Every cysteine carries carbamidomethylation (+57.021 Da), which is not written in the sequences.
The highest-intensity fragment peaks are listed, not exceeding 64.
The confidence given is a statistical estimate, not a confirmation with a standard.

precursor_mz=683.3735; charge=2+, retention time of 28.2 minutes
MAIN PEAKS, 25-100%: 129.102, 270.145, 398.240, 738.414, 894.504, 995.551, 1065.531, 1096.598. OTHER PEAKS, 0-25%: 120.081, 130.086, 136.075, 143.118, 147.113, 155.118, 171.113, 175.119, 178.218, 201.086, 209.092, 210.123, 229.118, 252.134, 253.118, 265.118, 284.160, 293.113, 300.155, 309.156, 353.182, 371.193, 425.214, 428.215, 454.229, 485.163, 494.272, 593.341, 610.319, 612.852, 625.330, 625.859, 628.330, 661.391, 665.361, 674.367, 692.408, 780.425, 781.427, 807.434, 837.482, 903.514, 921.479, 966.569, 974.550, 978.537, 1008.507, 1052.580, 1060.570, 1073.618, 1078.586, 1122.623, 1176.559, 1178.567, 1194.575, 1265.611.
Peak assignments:
175.119  y1+
425.214  y3+
625.330  y5+
738.414  y6+
837.482  y7+
894.504  y8+
995.551  y9+
1096.598  y10+
612.852  y11++
270.145  b2+
371.193  b3+
628.330  b6+
1078.586  y10-H2O+
252.134  b2-H2O+
253.118  b2-NH3+
353.182  b3-H2O+
454.229  b4-H2O+
610.319  b6-H2O+
674.367  precursor-H2O++
136.075  Imm-Y
Call: [+26.0157]-DKTTGVITVYSR
Estimated confidence: probable, 85%
Other candidates: none
Precursor mass error: +1.8 ppm; Share of listed intensity explained: 51%; Backbone bonds with an ion: 9 of 11; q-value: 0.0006; Source protein: Hypothetical lipoprotein (Fjoh_4843, A5FAC1); Residues: 127-138; Neutral mass: 1364.732 Da

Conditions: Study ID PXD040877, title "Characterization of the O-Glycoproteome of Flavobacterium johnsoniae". This one is from Flavobacterium johnsoniae UW101. Sample details: strain: UW101; extract: SDS-PAGE gel bands, trypsin digest. The protease here was trypsin. What were the spectra measured on? Orbitrap Fusion Lumos.